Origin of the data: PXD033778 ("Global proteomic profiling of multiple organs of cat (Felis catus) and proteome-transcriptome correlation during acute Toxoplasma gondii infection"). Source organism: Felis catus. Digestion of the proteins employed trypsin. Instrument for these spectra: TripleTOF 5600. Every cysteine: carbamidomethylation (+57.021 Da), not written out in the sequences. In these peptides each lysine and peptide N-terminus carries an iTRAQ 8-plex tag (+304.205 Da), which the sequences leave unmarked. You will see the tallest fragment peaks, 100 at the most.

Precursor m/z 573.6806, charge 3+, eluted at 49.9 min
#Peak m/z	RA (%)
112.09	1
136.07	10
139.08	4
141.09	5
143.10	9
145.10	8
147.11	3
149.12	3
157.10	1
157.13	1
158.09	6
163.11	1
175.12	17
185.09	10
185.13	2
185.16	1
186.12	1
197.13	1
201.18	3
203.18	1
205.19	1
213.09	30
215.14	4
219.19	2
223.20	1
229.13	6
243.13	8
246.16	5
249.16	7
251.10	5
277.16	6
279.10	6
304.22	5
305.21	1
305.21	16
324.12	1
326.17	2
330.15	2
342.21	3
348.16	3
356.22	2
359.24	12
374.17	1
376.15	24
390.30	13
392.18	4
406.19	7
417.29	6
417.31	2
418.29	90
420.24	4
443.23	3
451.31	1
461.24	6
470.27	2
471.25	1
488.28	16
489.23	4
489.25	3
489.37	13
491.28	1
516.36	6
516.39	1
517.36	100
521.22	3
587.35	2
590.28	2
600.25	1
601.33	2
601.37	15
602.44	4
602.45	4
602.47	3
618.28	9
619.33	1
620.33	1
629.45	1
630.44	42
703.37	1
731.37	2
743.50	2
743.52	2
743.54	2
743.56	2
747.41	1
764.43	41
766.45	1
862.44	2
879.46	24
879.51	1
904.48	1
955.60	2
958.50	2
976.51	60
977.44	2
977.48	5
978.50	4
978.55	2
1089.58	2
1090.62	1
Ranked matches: {"IVILPDYLEIAR": 0.99}
Calculated monoisotopic mass: 1718.0285 Da
Precursor error: -5.0 ppm
Cleavages seen: 11 of 11
Protein: Triosephosphate isomerase (USP5, A0ABI7XRR2)
Residues: 155-166
Protein's organism: Felis catus
Measured neutral mass: 1718.020 Da
Order taken from the database: none
Identified fragments: 112.09 -> imm R-17; 136.07 -> imm Y; 158.09 -> y1-17; 175.12 -> y1; 185.09 -> PD-28 internal; 185.13 -> IA internal; 213.09 -> PD internal; 215.14 -> LE-28 internal; 229.13 -> y2-17; 243.13 -> LE internal; 246.16 -> y2; 249.16 -> YL-28 internal; 251.10 -> DY-28 internal; 277.16 -> YL internal; 279.10 -> DY internal; 305.21 -> intact tag; 326.17 -> LPD internal; 342.21 -> y3-17; 356.22 -> LEI internal; 359.24 -> y3; 376.15 -> PDY internal; 390.30 -> a1; 392.18 -> DYL internal; 406.19 -> YLE internal; 418.29 -> b1; 470.27 -> y4-18; 488.28 -> y4; 489.23 -> LPDY internal; 489.37 -> a2; 517.36 -> b2; 521.22 -> DYLE internal; 601.37 -> y5; 602.45 -> a3; 618.28 -> PDYLE internal; 630.44 -> b3; 743.54 -> b4; 747.41 -> y6-17; 764.43 -> y6; 862.44 -> y7-17; 879.46 -> y7; 955.60 -> b6; 958.50 -> y8-18; 976.51 -> y8; 1089.58 -> y9